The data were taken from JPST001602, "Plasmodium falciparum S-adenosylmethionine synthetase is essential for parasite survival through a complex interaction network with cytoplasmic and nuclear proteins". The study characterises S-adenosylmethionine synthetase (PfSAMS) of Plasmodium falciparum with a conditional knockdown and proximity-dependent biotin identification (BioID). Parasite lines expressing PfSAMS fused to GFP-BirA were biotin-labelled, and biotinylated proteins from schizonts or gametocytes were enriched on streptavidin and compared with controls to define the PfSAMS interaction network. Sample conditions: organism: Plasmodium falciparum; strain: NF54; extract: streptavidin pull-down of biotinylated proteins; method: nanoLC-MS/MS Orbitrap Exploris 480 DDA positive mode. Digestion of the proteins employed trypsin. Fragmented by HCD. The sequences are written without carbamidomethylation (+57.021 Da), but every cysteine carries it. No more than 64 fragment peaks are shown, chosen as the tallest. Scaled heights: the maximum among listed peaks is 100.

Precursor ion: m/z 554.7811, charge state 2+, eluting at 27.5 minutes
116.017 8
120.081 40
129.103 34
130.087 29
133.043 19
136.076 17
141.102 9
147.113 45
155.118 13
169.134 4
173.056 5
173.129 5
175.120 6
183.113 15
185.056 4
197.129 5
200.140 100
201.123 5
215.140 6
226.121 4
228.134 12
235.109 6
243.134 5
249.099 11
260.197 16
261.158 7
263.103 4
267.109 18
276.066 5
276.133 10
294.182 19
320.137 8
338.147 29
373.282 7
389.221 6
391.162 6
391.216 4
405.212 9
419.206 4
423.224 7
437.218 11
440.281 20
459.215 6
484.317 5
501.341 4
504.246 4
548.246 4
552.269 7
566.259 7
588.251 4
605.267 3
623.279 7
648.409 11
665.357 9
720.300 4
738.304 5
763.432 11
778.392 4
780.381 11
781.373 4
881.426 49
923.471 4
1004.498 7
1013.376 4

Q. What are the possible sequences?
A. NITDIEEFK
Est. probability: 99%
Other candidates: -

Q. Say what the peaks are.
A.
  120.081 imm(F)
  129.103 y1-H2O
  130.087 y1-NH3
  147.113 y1
  197.129 IT-H2O internal
  200.140 a2
  215.140 IT internal
  228.134 b2
  243.134 IE internal
  294.182 y2
  405.212 y3-H2O
  423.224 y3
  552.269 y4
  665.357 y5
  780.381 y6
  881.426 y7

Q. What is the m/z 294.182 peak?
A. The signal at m/z 294.182 is annotated y2: the last 2 residues (FK), charge 1+.

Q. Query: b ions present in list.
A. b2.

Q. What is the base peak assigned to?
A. The peak at m/z 200.140 belongs to a2, i.e. the first 2 residues (NI), charge 1+, minus CO.

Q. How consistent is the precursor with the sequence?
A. The m/z should be 554.7797 in theory, so the error is +2.6 ppm.